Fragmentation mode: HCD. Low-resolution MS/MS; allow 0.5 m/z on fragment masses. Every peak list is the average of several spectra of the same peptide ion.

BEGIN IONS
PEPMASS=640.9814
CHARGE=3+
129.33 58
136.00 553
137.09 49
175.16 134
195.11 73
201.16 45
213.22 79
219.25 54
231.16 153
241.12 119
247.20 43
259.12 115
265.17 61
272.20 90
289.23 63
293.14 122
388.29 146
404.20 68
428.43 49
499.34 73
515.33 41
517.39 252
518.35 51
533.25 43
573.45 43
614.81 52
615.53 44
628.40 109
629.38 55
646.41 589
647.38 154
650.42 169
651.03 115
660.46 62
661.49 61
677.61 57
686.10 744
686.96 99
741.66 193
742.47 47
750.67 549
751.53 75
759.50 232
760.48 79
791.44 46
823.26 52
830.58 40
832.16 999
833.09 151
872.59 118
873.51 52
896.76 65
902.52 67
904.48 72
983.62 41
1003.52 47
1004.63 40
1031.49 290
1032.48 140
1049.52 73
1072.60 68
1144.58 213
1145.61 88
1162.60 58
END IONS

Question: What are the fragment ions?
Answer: 175.16 = y1+, 289.23 = y2+, 388.29 = y3+, 517.39 = y4+, 646.41 = y5+, 759.50 = y6+, 872.59 = y7+, 1072.60 = y9+, 650.42 = y11++, 686.10 = y12++, 750.67 = y13++, 832.16 = y14++, 896.76 = y15++, 259.12 = b2+, 1049.52 = b9+, 1162.60 = b10+, 272.20 = y2-NH3+, 499.34 = y4-H2O+, 628.40 = y5-H2O+, 983.62 = y8-H2O+, 741.66 = y13-H2O++, 241.12 = b2-H2O+, 404.20 = b3-H2O+, 533.25 = b4-H2O+, 902.52 = b8-H2O+, 1031.49 = b9-H2O+, 1144.58 = b10-H2O+, 231.16 = a2+, 136.00 = imm(Y), 518.35 = y4+ iso1, 647.38 = y5+ iso1, 760.48 = y6+ iso1, 873.51 = y7+ iso1, 1032.48 = b9-H2O+ iso1, 1145.61 = b10-H2O+ iso1

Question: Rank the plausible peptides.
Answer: EEYEAARAELIEEVNR
Posterior probability: 0.99

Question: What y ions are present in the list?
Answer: y1, y2, y3, y4, y5, y6, y7, y9, y11, y12, y13, y14 and y15.

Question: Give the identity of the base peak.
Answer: mz=832.16; ion=y14++; description=the last 14 residues (YEAARAELIEEVNR), charge 2+